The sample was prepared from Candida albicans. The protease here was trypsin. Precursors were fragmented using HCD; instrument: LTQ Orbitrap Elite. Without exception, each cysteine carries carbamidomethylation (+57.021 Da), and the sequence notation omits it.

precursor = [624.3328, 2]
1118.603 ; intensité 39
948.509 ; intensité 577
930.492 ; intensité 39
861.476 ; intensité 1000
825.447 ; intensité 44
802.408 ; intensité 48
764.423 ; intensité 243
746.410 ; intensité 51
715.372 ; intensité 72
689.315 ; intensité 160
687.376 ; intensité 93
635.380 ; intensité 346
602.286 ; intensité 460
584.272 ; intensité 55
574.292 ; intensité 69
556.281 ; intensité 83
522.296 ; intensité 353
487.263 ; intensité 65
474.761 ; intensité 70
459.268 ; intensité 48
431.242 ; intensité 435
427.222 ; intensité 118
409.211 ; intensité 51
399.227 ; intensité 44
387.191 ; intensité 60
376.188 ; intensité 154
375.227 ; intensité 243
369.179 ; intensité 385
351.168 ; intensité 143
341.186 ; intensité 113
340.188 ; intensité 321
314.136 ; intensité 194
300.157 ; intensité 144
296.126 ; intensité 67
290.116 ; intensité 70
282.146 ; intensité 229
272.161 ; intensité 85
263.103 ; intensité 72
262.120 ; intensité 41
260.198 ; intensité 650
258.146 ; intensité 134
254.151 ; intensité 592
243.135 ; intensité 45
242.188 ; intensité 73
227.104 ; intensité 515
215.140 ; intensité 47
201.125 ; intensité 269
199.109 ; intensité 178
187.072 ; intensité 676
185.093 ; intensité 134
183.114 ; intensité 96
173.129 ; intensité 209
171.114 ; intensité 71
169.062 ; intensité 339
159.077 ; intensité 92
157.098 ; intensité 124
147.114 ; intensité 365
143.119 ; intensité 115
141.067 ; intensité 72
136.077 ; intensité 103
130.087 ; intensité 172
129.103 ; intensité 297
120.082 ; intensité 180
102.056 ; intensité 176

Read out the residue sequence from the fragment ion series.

From precursor m/z 624.3328 and charge 2+, the neutral mass comes to 1246.651 Da.

The y series is read from the C-terminus and starts from water plus a proton (19.018):
y1 147.114: +128.096 = K
y2 260.198: +113.084 = L/I
y3 375.227: +115.029 = D
y4 522.296: +147.069 = F
y5 635.380: +113.084 = L/I
y6 764.423: +129.043 = E
y7 861.476: +97.053 = P
y8 948.509: +87.033 = S
Final y -> MH+: 299.15 = maybe L/I + W; order not shown

The b ladder begins at 1.007 (a proton) and is read from the N-terminus:
b(n) 187.072: +186.065 = maybe W, or A + D, or E + G; order not shown
b(n) 300.157: +113.085 = L/I
b(n) 387.191: +87.034 = S

Putting the steps together: [186.065]LSPELFDLK. This is not a full sequence. I and L are not distinguished.

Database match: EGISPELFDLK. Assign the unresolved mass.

- EG: calculated 186.064, observed 186.065
Its calculated mass is 1246.645 Da, and the precursor gives 1246.651.

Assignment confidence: high, 99%
Marked peaks: 102.056 is a1+ | 120.082 is immonium F | 129.103 is y1-H2O+ | 130.087 is y1-NH3+ | 143.119 is GI-CO internal | 147.114 is y1+ | 157.098 is SP-CO internal | 159.077 is a2+ | 169.062 is b2-H2O+ | 171.114 is GI internal | 173.129 is IS-CO internal | 183.114 is IS-H2O internal | 185.093 is SP internal | 187.072 is b2+ | 199.109 is PE-CO internal | 201.125 is IS internal | 215.140 is EL-CO internal | 227.104 is PE internal | 242.188 is y2-H2O+ | 243.135 is EL internal | 258.146 is GIS internal | 260.198 is y2+ | 263.103 is FD internal | 272.161 is a3+ | 282.146 is b3-H2O+ | 296.126 is SPE-H2O internal | 300.157 is b3+ | 314.136 is SPE internal | 340.188 is PEL internal | 369.179 is b4-H2O+ | 375.227 is y3+ | 376.188 is LFD internal | 387.191 is b4+ | 427.222 is ISPE internal | 431.242 is y7++ | 474.761 is y8++ | 522.296 is y4+ | 602.286 is PELFD internal | 635.380 is y5+ | 715.372 is PELFDL internal | 746.410 is y6-H2O+ | 764.423 is y6+ | 861.476 is y7+ | 930.492 is y8-H2O+ | 948.509 is y8+